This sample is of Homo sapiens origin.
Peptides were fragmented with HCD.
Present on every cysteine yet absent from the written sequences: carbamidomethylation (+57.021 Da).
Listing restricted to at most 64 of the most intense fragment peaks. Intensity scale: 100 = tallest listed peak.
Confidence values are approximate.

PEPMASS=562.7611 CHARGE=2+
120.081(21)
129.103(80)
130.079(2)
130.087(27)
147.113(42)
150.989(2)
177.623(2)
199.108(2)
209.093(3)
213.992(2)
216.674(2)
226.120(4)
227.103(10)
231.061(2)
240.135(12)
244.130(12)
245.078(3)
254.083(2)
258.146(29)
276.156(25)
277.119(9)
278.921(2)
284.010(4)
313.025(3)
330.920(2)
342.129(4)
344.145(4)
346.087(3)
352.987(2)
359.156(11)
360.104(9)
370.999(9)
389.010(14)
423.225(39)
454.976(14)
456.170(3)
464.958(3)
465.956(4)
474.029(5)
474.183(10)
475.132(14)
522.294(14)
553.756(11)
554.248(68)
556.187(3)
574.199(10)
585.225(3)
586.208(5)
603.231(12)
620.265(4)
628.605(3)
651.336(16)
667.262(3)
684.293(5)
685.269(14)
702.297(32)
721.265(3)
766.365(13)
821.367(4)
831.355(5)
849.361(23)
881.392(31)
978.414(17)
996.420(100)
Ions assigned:
ion	m/z
y(1)	147.11
y(2)	276.16
y(3)	423.23
y(4)	522.29
y(5)	651.34
y(6)	766.37
y(7)	881.39
y(8)	996.42
b(2)	244.13
b(3)	359.16
b(4)	474.18
b(5)	603.23
b(6)	702.30
b(7)	849.36
b(8)	978.41
y(1)-H2O	129.10
y(1)-NH3	130.09
y(2)-H2O	258.15
b(2)-H2O	226.12
b(2)-NH3	227.10
b(3)-NH3	342.13
b(4)-H2O	456.17
b(6)-H2O	684.29
b(6)-NH3	685.27
b(7)-H2O	831.36
a(7)	821.37
p-H2O^2	553.76
p-NH3^2	554.25
internal-DD	231.06
internal-DE	245.08
internal-FE	277.12
internal-DEV	344.15
internal-DDD	346.09
internal-DDE	360.10
internal-DDDE	475.13
imm F	120.08
Putative peptide: KDDDEVFEK
Confidence in the match: very strong, 99%
Precursor error: +3.8 ppm | Share of listed intensity explained: 85% | Bonds covered: 8 of 8 | Protein's organism: Homo sapiens | Precursor neutral mass: 1123.508 Da | Order not shown by the fragments: none